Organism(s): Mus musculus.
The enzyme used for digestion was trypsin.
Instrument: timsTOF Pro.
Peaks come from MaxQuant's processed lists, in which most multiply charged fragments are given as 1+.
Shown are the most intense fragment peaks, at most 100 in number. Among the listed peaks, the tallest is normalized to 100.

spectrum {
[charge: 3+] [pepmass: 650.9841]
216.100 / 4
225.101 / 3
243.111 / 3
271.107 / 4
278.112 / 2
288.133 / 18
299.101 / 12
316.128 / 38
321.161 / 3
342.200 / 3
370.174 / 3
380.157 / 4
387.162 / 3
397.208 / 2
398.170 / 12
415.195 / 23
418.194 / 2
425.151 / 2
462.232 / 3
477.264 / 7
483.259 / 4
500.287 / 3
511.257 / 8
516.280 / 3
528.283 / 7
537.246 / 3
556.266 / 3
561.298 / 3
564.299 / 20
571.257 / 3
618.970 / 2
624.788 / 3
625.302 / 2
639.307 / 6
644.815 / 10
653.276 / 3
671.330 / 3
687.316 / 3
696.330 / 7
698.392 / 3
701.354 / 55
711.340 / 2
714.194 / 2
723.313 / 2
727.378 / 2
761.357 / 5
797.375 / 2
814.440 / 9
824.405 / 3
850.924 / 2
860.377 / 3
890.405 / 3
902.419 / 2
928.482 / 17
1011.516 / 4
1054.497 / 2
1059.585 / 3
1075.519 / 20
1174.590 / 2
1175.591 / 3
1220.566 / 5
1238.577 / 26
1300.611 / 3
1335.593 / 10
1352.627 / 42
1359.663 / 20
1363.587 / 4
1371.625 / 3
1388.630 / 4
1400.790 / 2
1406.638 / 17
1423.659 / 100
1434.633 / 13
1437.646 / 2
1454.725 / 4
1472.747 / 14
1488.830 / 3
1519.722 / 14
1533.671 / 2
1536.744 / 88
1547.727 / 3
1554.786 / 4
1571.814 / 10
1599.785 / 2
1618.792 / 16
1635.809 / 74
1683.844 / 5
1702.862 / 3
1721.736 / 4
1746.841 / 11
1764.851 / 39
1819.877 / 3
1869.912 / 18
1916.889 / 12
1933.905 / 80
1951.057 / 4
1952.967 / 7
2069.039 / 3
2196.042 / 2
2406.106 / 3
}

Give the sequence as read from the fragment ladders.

For precursor m/z 650.9841 and charge 3+: neutral mass 1949.930 Da.

Take water plus a proton (19.018) as the start and read the y series from the C-terminus:
y? 477.264: +458.246 = an unresolved gap
y? 564.299: +87.035 = S
y? 701.354: +137.055 = H
y? 814.440: +113.086 = L/I
y? 928.482: +114.042 = N
y? 1075.519: +147.037 = M(+15.99)
y? 1238.577: +163.058 = Y
y? 1352.627: +114.050 = N
y? 1423.659: +71.032 = A
y? 1536.744: +113.085 = L/I
y? 1635.809: +99.065 = V
y? 1764.851: +129.042 = E
What remains between the final y ion and the whole peptide (MH+)? 186.09 = W

The b ladder begins at 1.007 (a proton) and is read from the N-terminus:
b2 316.128: +315.121 = a gap consistent with E + W
b3 415.195: +99.067 = V
b4 528.283: +113.088 = L/I

So far the sequence reads WEVLANYM(+15.99)NLHS[458.246 Da], with masses in place of the unread parts. Leu and Ile weigh the same, so both are written L.

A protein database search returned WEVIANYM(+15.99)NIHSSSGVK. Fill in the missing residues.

SSGVK weighs 458.249, for the gap of 458.246.
Total: 1949.931 Da calculated, 1949.930 Da from the precursor.

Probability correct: 99%
Interpreted peaks: {"477.264": "y5", "564.299": "y6", "701.354": "y7", "814.440": "y8", "928.482": "y9", "1075.519": "y10", "1238.577": "y11", "1352.627": "y12", "1423.659": "y13", "1536.744": "y14", "1635.809": "y15", "1764.851": "y16", "316.128": "b2", "415.195": "b3", "528.283": "b4", "1011.516": "y10-CH4SO", "1220.566": "y11-H2O", "1335.593": "y12-NH3", "1359.663": "y13-CH4SO", "1406.638": "y13-NH3", "1472.747": "y14-CH4SO", "1519.722": "y14-NH3", "1571.814": "y15-CH4SO", "1618.792": "y15-NH3", "1746.841": "y16-H2O", "696.330": "b6-NH3", "288.133": "a2", "500.287": "a4", "278.112": "NY internal", "342.200": "EVI internal", "462.232": "IANY internal"}